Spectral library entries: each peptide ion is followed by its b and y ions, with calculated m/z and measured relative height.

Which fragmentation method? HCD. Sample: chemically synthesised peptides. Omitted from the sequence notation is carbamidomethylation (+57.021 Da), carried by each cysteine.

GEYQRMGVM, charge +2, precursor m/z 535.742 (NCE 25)
150.058 / 82 (y1)
187.071 / 36 (b2)
249.127 / 14 (y2)
306.148 / 4 (y3)
350.135 / 8 (b3)
411.682 / 11 (b7^2)
437.189 / 8 (y4)
442.710 / 66 (y7^2)
461.216 / 24 (b8^2)
478.193 / 2 (b4)
507.231 / 5 (y8^2)
593.290 / 40 (y5)
634.294 / 21 (b5)
721.348 / 56 (y6)
765.335 / 21 (b6)
822.356 / 41 (b7)
884.412 / 84 (y7)
921.425 / 100 (b8)

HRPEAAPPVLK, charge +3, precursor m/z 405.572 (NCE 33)
147.113 / 25 (y1)
147.587 / 2 (b2^2)
228.663 / 1 (y4^2)
260.197 / 14 (y2)
260.635 / 5 (b4^2)
277.189 / 7 (y5^2)
296.154 / 9 (b5^2)
331.672 / 50 (b6^2)
359.265 / 1 (y3)
380.198 / 100 (b7^2)
428.725 / 31 (b8^2)
456.318 / 9 (y4)
461.274 / 1 (y9^2)
478.259 / 12 (b9^2)
520.263 / 3 (b4)
534.801 / 1 (b10^2)
539.324 / 2 (y10^2)
553.371 / 15 (y5)
591.300 / 8 (b5)
624.408 / 1 (y6)
662.337 / 42 (b6)
695.445 / 1 (y7)
759.390 / 1 (b7)
955.511 / 6 (b9)

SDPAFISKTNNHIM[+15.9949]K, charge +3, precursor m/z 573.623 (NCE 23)
147.113 / 7 (y1)
203.066 / 29 (b2)
300.119 / 4 (b3)
371.156 / 6 (b4)
501.263 / 4 (y8^2)
518.225 / 4 (b5)
544.779 / 10 (y9^2)
601.322 / 17 (y10^2)
631.309 / 2 (b6)
658.334 / 2 (y5)
674.856 / 43 (y11^2)
710.374 / 20 (y12^2)
758.901 / 100 (y13^2)

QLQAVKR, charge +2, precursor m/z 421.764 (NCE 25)
175.119 / 36 (y1)
242.150 / 21 (b2)
301.193 / 5 (y5^2)
303.214 / 28 (y2)
357.735 / 12 (y6^2)
402.282 / 21 (y3)
473.319 / 50 (y4)
601.378 / 100 (y5)
714.462 / 7 (y6)

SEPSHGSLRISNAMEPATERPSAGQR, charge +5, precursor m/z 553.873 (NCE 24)
175.119 / 2 (y1)
217.082 / 28 (b2)
384.532 / 2 (b11^3)
386.215 / 1 (y7^2)
390.539 / 44 (y11^3)
431.236 / 1 (y4)
446.225 / 3 (b13^3)
450.736 / 3 (y8^2)
476.236 / 1 (b9^2)
501.260 / 11 (y9^2)
532.778 / 1 (b10^2)
536.778 / 9 (y10^2)
565.270 / 13 (b16^3)
576.294 / 3 (b11^2)
585.305 / 100 (y11^2)
622.632 / 2 (b18^3)
633.315 / 8 (b12^2)
649.826 / 15 (y12^2)
668.834 / 55 (b13^2)
715.346 / 4 (y13^2)
734.354 / 24 (b14^2)
743.378 / 6 (y21^3)
789.065 / 1 (y22^3)
798.875 / 24 (b15^2)

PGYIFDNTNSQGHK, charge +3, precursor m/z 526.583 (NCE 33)
147.113 / 42 (y1)
155.081 / 65 (b2)
284.172 / 14 (y2)
318.145 / 100 (b3)
341.193 / 31 (y3)
386.191 / 19 (y7^2)
431.229 / 60 (b4)
443.212 / 10 (y8^2)
469.252 / 21 (y4)
500.726 / 18 (y9^2)
556.284 / 78 (y5)
574.260 / 28 (y10^2)
578.297 / 29 (b5)
670.327 / 60 (y6)
693.324 / 51 (b6)
771.374 / 35 (y7)
885.417 / 20 (y8)
1000.444 / 17 (y9)
1147.513 / 18 (y10)

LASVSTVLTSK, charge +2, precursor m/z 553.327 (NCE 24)
147.113 / 1 (y1)
185.128 / 45 (b2)
234.145 / 3 (y2)
272.160 / 13 (b3)
335.193 / 7 (y3)
368.216 / 1 (y7^2)
371.229 / 5 (b4)
417.750 / 1 (y8^2)
448.277 / 6 (y4)
458.261 / 2 (b5)
461.266 / 6 (y9^2)
496.785 / 2 (y10^2)
547.345 / 5 (y5)
559.309 / 1 (b6)
648.393 / 12 (y6)
658.377 / 1 (b7)
735.425 / 68 (y7)
771.461 / 1 (b8)
834.493 / 17 (y8)
872.509 / 1 (b9)
921.525 / 100 (y9)
959.541 / 1 (b10)
992.562 / 19 (y10)

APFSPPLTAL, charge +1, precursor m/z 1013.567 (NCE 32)
132.102 / 1 (y1)
169.097 / 3 (b2)
203.139 / 1 (y2)
304.187 / 1 (y3)
316.166 / 2 (b3)
403.198 / 6 (b4)
417.271 / 1 (y4)
500.250 / 3 (b5)
514.324 / 7 (y5)
597.303 / 1 (b6)
611.376 / 100 (y6)
698.408 / 3 (y7)
710.387 / 4 (b7)
811.435 / 4 (b8)
845.477 / 1 (y8)
882.472 / 2 (b9)
942.529 / 1 (y9)